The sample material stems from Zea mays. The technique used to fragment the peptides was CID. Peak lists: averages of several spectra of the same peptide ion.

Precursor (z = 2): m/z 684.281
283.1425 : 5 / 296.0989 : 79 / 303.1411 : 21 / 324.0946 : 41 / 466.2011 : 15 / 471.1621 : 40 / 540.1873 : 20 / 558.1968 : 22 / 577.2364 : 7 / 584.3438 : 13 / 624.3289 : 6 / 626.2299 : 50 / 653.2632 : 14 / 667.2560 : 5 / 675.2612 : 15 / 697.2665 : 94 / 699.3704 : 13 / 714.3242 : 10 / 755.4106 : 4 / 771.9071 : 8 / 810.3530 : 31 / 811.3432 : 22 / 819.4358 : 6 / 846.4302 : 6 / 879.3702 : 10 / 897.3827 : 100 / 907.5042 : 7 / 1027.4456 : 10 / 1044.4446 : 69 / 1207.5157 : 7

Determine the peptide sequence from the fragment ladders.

The precursor has m/z 684.281 and charge 2+, which gives a neutral mass of 1366.547 Da.

y ions: C-terminus first, starting mass water plus a proton (19.018):
y2 303.1411: +284.1233 = a gap consistent with F + H
y3 466.2011: +163.0600 = Y
y ion 626.2299: +160.0288 = a gap consistent with C + G
y ion 697.2665: +71.0366 = A
y ion 810.3530: +113.0865 = L/I
y ion 897.3827: +87.0297 = S
y ion 1044.4446: +147.0619 = F
y ion 1207.5157: +163.0711 = Y
The whole peptide (MH+) lies 160.04 above the last y ion, matching a gap consistent with C + G

b-ion ladder, read starting at the N-terminus, from a single proton (1.007):
b ion 324.0946: +323.0873 = an open gap
b ion 471.1621: +147.0675 = F
b ion 558.1968: +87.0347 = S

Combined: {160.04}YFSLA{160.0288}Y{284.1233}. These steps give only the mass of each gap. L = Leu or Ile.

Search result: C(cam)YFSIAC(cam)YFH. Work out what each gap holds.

The gap of 160.04 is C(cam), calculated 160.031.
The gap of 160.0288 is C(cam), calculated 160.031.
The gap of 284.1233 is FH, calculated 284.127.
Calculated mass 1366.547 Da; observed 1366.547 Da.

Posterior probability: 99%
Explained peaks:
- a2, 296.0989
- y2, 303.1411
- b2, 324.0946
- y3, 466.2011
- b3, 471.1621
- b4-H2O, 540.1873
- b4, 558.1968
- y4, 626.2299
- b5-H2O, 653.2632
- p-H2O++, 675.2612
- y5, 697.2665
- y6, 810.3530
- y6 13C, 811.3432
- y7-H2O, 879.3702
- y7, 897.3827
- y8, 1044.4446
- y9, 1207.5157